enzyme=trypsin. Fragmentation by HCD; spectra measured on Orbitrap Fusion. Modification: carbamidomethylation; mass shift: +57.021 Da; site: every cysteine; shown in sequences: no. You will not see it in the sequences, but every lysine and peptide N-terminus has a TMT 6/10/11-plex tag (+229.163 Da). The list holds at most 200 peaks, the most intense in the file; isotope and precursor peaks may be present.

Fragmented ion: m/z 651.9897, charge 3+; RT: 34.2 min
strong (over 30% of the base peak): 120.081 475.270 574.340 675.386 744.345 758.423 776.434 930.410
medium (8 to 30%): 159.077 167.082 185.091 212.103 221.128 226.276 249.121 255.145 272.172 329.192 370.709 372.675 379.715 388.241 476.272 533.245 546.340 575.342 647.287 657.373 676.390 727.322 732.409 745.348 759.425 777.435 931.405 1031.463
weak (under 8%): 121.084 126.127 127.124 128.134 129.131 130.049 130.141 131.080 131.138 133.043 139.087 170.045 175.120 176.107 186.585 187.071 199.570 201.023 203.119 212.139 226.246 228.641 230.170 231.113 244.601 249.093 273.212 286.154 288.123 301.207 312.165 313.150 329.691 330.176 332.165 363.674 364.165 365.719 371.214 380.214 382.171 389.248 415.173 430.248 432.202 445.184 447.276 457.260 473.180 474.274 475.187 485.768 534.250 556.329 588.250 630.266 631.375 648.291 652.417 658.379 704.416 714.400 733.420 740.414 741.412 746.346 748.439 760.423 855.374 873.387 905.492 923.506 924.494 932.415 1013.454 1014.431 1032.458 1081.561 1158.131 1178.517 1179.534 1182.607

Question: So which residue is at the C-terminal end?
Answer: Arginine, written R.

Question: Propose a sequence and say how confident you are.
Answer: ASSVTTFTGEPNTCPR
Confidence in the match: firm

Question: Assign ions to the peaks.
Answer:
120.081 F immonium
744.345 y6
475.270 b3
574.340 b4
776.434 b6
930.410 y8
758.423 b6-H2O
675.386 b5
745.348 y6 isotope
657.373 b5-H2O
647.287 y5
1031.463 y9
272.172 y2
255.145 y2-NH3
546.340 a4
372.675 y6++
221.128 internal TF-CO
759.425 b6-H2O isotope
777.435 b6 isotope
575.342 b4 isotope
727.322 y6-NH3
159.077 internal TG
249.121 internal TF
212.103 internal PN
476.272 b3 isotope
388.241 b2
533.245 y4
676.390 b5 isotope
1032.458 y9 isotope
658.379 b5-H2O isotope
746.346 y6 2nd isotope
121.084 F immonium isotope
447.276 a3
432.202 y3
364.165 y6-NH3++
127.124 reporter ion
128.134 reporter ion
313.150 internal PNT
301.207 b1
923.506 b7
230.170 whole tag
457.260 b3-H2O
187.071 internal GE
873.387 y7
648.291 y5 isotope
126.127 reporter ion
415.173 y3-NH3
630.266 y5-NH3
556.329 b4-H2O
748.439 a6
473.180 internal PNTC
231.113 internal TF-H2O
1178.517 y10
130.141 reporter ion
273.212 a1
129.131 reporter ion
534.250 y4 isotope
855.374 y7-H2O
175.120 y1
133.043 C(cam) immonium
1081.561 b9
905.492 b7-H2O
131.138 reporter ion
1014.431 y9-NH3
363.674 y6-H2O++
760.423 b6-H2O 2nd isotope
1013.454 y9-H2O
389.248 b2 isotope
131.080 internal TG-CO